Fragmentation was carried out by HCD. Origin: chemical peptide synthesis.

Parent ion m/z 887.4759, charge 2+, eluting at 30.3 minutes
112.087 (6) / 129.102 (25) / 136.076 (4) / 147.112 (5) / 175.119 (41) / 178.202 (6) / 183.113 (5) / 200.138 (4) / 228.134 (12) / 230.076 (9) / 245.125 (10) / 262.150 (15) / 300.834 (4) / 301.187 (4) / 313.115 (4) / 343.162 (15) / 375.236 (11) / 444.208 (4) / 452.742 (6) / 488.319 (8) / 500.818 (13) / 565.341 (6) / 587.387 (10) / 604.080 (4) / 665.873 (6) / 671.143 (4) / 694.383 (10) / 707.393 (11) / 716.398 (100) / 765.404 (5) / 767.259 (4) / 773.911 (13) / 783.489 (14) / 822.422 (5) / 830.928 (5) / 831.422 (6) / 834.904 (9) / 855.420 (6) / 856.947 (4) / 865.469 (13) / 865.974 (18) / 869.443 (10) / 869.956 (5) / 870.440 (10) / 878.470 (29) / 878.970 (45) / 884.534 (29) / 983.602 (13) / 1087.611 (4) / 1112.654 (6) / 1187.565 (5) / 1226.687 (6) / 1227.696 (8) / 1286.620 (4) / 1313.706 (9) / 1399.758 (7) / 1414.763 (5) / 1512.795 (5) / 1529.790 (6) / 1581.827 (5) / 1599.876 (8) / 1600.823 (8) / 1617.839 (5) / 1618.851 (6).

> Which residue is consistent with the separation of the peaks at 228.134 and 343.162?
The match is aspartate (D): gap 115.028, residue mass 115.027.

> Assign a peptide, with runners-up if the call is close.
INDTSNEVTGRVLISR (99%)

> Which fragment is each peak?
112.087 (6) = imm(R-NH3) / 129.102 (25) = unassigned / 136.076 (4) = unassigned / 147.112 (5) = unassigned / 175.119 (41) = y1 / 178.202 (6) = unassigned / 183.113 (5) = unassigned / 200.138 (4) = a2 / 228.134 (12) = b2 / 230.076 (9) = ND internal / 245.125 (10) = y2-NH3 / 262.150 (15) = y2 / 300.834 (4) = unassigned / 301.187 (4) = unassigned / 313.115 (4) = unassigned / 343.162 (15) = b3 / 375.236 (11) = y3 / 444.208 (4) = b4 / 452.742 (6) = unassigned / 488.319 (8) = y4 / 500.818 (13) = y9++ / 565.341 (6) = y10++ / 587.387 (10) = y5 / 604.080 (4) = unassigned / 665.873 (6) = y12++ / 671.143 (4) = unassigned / 694.383 (10) = unassigned / 707.393 (11) = y13-H2O++ / 716.398 (100) = y13++ / 765.404 (5) = y14-NH3++ / 767.259 (4) = unassigned / 773.911 (13) = y14++ / 783.489 (14) = y7-NH3 / 822.422 (5) = y15-NH3++ / 830.928 (5) = y15++ / 831.422 (6) = y15++ iso1 / 834.904 (9) = unassigned / 855.420 (6) = unassigned / 856.947 (4) = unassigned / 865.469 (13) = unassigned / 865.974 (18) = unassigned / 869.443 (10) = unassigned / 869.956 (5) = unassigned / 870.440 (10) = unassigned / 878.470 (29) = precursor-H2O++ / 878.970 (45) = precursor-NH3++ / 884.534 (29) = y8-NH3 / 983.602 (13) = y9-NH3 / 1087.611 (4) = unassigned / 1112.654 (6) = y10-NH3 / 1187.565 (5) = b11 / 1226.687 (6) = y11-NH3 / 1227.696 (8) = y11-NH3 iso1 / 1286.620 (4) = b12 / 1313.706 (9) = y12-NH3 / 1399.758 (7) = unassigned / 1414.763 (5) = y13-NH3 / 1512.795 (5) = b14 / 1529.790 (6) = y14-NH3 / 1581.827 (5) = b15-H2O / 1599.876 (8) = unassigned / 1600.823 (8) = unassigned / 1617.839 (5) = unassigned / 1618.851 (6) = unassigned.